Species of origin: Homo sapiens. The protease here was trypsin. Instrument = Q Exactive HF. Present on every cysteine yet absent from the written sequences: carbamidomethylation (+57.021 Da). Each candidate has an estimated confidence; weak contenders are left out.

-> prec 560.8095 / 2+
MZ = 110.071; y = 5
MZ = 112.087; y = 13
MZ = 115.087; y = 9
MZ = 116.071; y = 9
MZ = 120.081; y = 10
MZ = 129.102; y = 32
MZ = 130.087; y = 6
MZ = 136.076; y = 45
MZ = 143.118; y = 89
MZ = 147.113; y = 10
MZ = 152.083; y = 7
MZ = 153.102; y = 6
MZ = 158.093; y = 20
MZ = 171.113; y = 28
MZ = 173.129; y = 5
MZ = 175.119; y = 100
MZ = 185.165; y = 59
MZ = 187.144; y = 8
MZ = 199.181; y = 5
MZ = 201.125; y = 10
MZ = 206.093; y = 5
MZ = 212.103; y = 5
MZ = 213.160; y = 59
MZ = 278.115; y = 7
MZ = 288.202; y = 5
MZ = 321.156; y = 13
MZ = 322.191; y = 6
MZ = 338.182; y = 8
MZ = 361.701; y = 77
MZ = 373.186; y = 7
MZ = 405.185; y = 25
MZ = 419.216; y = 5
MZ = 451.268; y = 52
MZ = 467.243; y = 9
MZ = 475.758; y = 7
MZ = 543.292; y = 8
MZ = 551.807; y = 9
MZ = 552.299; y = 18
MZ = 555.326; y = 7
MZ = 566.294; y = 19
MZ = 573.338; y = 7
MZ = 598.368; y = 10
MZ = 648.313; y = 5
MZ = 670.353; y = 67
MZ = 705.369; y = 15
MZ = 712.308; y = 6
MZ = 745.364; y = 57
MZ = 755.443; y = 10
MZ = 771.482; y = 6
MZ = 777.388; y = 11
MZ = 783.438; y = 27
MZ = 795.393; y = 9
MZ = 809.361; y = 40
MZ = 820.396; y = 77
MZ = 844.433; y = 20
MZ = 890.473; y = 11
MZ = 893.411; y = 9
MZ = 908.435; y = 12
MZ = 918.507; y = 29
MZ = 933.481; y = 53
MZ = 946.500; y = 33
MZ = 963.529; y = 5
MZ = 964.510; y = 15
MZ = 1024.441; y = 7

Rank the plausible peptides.
GLIDRDLYR, 99%

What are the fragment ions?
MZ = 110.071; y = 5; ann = n/a
MZ = 112.087; y = 13; ann = Imm-R-NH3
MZ = 115.087; y = 9; ann = n/a
MZ = 116.071; y = 9; ann = n/a
MZ = 120.081; y = 10; ann = n/a
MZ = 129.102; y = 32; ann = n/a
MZ = 130.087; y = 6; ann = n/a
MZ = 136.076; y = 45; ann = Imm-Y
MZ = 143.118; y = 89; ann = a2
MZ = 147.113; y = 10; ann = n/a
MZ = 152.083; y = 7; ann = n/a
MZ = 153.102; y = 6; ann = b2-H2O
MZ = 158.093; y = 20; ann = y1-NH3
MZ = 171.113; y = 28; ann = b2
MZ = 173.129; y = 5; ann = n/a
MZ = 175.119; y = 100; ann = y1
MZ = 185.165; y = 59; ann = n/a
MZ = 187.144; y = 8; ann = n/a
MZ = 199.181; y = 5; ann = n/a
MZ = 201.125; y = 10; ann = n/a
MZ = 206.093; y = 5; ann = n/a
MZ = 212.103; y = 5; ann = n/a
MZ = 213.160; y = 59; ann = n/a
MZ = 278.115; y = 7; ann = n/a
MZ = 288.202; y = 5; ann = n/a
MZ = 321.156; y = 13; ann = y2-NH3
MZ = 322.191; y = 6; ann = n/a
MZ = 338.182; y = 8; ann = y2
MZ = 361.701; y = 77; ann = y5^2
MZ = 373.186; y = 7; ann = n/a
MZ = 405.185; y = 25; ann = n/a
MZ = 419.216; y = 5; ann = y6^2
MZ = 451.268; y = 52; ann = y3
MZ = 467.243; y = 9; ann = y7-NH3^2
MZ = 475.758; y = 7; ann = y7^2
MZ = 543.292; y = 8; ann = n/a
MZ = 551.807; y = 9; ann = parent-H2O^2
MZ = 552.299; y = 18; ann = parent-NH3^2
MZ = 555.326; y = 7; ann = b5
MZ = 566.294; y = 19; ann = y4
MZ = 573.338; y = 7; ann = n/a
MZ = 598.368; y = 10; ann = n/a
MZ = 648.313; y = 5; ann = n/a
MZ = 670.353; y = 67; ann = b6
MZ = 705.369; y = 15; ann = y5-NH3
MZ = 712.308; y = 6; ann = n/a
MZ = 745.364; y = 57; ann = n/a
MZ = 755.443; y = 10; ann = a7
MZ = 771.482; y = 6; ann = n/a
MZ = 777.388; y = 11; ann = n/a
MZ = 783.438; y = 27; ann = b7
MZ = 795.393; y = 9; ann = n/a
MZ = 809.361; y = 40; ann = n/a
MZ = 820.396; y = 77; ann = y6-NH3
MZ = 844.433; y = 20; ann = n/a
MZ = 890.473; y = 11; ann = n/a
MZ = 893.411; y = 9; ann = n/a
MZ = 908.435; y = 12; ann = n/a
MZ = 918.507; y = 29; ann = a8
MZ = 933.481; y = 53; ann = y7-NH3
MZ = 946.500; y = 33; ann = b8
MZ = 963.529; y = 5; ann = n/a
MZ = 964.510; y = 15; ann = n/a
MZ = 1024.441; y = 7; ann = n/a

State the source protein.
Desmoplakin (DSP, P15924), residues 2152 to 2160.

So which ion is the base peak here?
That's y1 at m/z 175.119, in other words the last residue (R), charge 1+.

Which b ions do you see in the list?
b2, b5, b6, b7 and b8.

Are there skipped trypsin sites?
1 found, after R5.